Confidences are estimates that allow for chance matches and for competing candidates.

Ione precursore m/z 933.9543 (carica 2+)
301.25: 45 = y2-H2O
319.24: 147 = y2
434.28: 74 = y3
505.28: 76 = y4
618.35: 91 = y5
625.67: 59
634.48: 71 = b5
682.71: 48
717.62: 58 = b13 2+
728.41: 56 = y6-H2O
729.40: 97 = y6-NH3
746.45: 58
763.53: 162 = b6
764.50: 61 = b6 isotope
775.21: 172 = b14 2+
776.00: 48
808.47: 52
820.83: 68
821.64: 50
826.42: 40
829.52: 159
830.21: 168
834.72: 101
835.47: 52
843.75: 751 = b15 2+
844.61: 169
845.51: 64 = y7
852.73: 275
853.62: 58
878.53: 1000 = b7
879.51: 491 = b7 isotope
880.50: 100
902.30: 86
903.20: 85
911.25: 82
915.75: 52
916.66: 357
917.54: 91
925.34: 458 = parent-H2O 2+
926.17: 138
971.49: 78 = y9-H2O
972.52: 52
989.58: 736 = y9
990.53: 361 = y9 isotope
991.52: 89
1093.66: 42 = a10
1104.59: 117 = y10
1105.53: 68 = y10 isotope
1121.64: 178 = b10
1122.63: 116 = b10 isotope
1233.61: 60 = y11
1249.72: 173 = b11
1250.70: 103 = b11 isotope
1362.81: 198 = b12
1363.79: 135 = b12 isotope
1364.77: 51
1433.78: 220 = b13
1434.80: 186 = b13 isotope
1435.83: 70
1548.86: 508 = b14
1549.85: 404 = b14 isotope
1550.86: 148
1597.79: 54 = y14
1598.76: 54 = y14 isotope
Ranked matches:
- IRHNIEDGSVQLADHY, 0.99
Modifications: none | Protein match: Green fluorescent protein (GFP, P42212) | Organism: Aequorea victoria | Termini: one end was not made by the enzyme | Order not shown by the fragments: I1-R2, H3-I5, G8-S9

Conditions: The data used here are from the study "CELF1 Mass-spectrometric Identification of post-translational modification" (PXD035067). Species of origin: Homo sapiens. Recorded for this sample: strain: MCF-10A; material: cells, GFP-CELF1 immunoprecipitate gel band; genotype: overexpression of GFP-tagged wild-type CELF1; extract: chymotrypsin digest. Protease: chymotrypsin. The instrument in this experiment was Orbitrap Fusion Lumos; ions were fragmented by CID. Expect fragment mass errors of up to 0.5 m/z.